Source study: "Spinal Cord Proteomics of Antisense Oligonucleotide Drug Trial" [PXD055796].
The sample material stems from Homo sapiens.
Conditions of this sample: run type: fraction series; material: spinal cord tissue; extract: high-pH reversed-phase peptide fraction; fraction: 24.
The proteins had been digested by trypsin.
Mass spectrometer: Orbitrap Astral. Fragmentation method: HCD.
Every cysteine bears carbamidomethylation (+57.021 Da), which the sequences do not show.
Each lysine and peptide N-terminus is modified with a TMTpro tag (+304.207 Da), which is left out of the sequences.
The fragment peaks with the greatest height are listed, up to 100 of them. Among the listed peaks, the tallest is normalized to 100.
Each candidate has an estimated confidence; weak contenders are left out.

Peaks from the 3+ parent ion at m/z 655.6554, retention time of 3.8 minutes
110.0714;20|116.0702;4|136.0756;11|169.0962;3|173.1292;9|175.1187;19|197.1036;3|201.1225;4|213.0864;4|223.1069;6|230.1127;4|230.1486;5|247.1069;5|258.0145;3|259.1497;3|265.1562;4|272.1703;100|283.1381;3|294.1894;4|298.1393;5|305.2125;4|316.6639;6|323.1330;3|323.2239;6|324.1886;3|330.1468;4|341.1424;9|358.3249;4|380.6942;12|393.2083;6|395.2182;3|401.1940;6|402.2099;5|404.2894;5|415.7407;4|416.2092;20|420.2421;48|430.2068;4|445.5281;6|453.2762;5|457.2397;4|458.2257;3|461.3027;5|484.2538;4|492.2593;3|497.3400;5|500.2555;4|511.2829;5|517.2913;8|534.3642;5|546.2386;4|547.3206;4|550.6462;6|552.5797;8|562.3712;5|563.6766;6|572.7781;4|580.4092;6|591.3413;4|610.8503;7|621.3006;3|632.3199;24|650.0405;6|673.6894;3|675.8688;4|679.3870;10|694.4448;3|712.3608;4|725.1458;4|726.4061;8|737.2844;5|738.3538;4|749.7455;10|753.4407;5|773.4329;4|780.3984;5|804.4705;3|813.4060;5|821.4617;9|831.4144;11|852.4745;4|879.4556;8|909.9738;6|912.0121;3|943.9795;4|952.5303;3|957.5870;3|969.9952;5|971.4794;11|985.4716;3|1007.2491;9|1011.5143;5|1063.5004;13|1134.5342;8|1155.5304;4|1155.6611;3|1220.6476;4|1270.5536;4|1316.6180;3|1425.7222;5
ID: DPDQAASYTVEPDPR
How sure: confident, 99%
Precursor error: -0.2 ppm; Intensity explained: 40%; Bond coverage: 10 of 14; Protein: Polyamine-transporting ATPase 13A2 (ATP13A2, Q9NQ11); Residues: 805-819; Species: Homo sapiens; Order not shown by the fragments: Q4-A5, S7-Y8, V10-E11, P12-D13
Identified fragments: y1 175.12, y2 272.17, y4 484.25, y6 712.36, y7 813.41, y9 1063.50, y10 1134.53, b1 420.24, b2 517.29, b3 632.32, b5 831.41, y12-NH3 1316.62, b7-H2O 971.48, int. AAS 230.11, int. PDQ 341.14, Imm-Y 136.08, intact tag 305.21